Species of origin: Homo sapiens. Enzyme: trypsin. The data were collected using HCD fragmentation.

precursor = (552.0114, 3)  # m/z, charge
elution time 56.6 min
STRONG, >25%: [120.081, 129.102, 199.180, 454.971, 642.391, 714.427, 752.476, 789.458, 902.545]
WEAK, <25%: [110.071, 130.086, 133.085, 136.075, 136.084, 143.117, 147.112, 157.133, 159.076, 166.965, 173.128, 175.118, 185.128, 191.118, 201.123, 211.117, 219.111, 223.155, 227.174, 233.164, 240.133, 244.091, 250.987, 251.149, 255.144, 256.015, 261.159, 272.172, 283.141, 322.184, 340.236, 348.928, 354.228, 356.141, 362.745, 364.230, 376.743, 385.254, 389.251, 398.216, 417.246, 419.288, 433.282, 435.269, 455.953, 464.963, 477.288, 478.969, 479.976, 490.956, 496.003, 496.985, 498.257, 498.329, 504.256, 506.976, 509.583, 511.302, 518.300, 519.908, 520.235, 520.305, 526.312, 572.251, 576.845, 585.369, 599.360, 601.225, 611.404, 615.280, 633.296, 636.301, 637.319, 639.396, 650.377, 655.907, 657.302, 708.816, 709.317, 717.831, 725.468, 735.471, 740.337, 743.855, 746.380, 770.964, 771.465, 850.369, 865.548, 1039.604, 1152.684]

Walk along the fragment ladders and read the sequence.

The precursor has m/z 552.0114 and charge 3+, which gives a neutral mass of 1653.012 Da.

y series (read from the C-terminus; start 19.018, water plus a proton):
y1 175.118: +156.100 = R
y2 272.172: +97.054 = P
y3 385.254: +113.082 = L/I
y5 585.369: +200.115 = a gap consistent with L/I + S, or T + V
y6 642.391: +57.022 = G
y7 789.458: +147.067 = F
y8 902.545: +113.087 = L/I
y9 1039.604: +137.059 = H
y10 1152.684: +113.080 = L/I
Taking the last y ion from MH+ leaves 501.34 = a gap, not read here

b series, N-terminal residue first, counted from a proton (1.007):
b2 227.174: +226.167 = possibly L/I + L/I
b? 752.476: +525.302 = a gap, not read here

Between the cleavages of b 227.174 and y 1152.684, by the precursor mass: 275.17 = a gap consistent with F + K

These singly charged ions give only part of the sequence: <gap 226.167><gap 275.17>LHLFG<gap 200.115>LPR. Mass does not tell L from I, so L stands for either.

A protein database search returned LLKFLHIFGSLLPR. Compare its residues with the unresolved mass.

226.167 Da is LL, whose residues add up to 226.168.
275.17 Da is KF, whose residues add up to 275.163.
200.115 Da is SL, whose residues add up to 200.116.
Its calculated mass is 1653.013 Da, and the precursor gives 1653.012.

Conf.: confident
Ions assigned:
789.458 y7
642.391 y6
199.180 a2
714.427 y12^2
120.081 immonium F
902.545 y8
752.476 b6
376.743 b6^2
526.312 internal KFLH
1039.604 y9
650.377 y11^2
272.172 y2
227.174 b2
251.149 internal LH
110.071 immonium H
771.465 y13^2+i
520.305 y9^2
175.118 y1
255.144 y2-NH3
398.216 internal FLH
585.369 y5
770.964 y13^2
511.302 y9-H2O^2
576.845 y10^2
1152.684 y10
389.251 internal LKF
233.164 internal FL-CO
364.230 internal LHI
385.254 y3
223.155 internal LH-CO
201.123 internal SL
173.128 internal SL-CO
433.282 b7^2
261.159 internal FL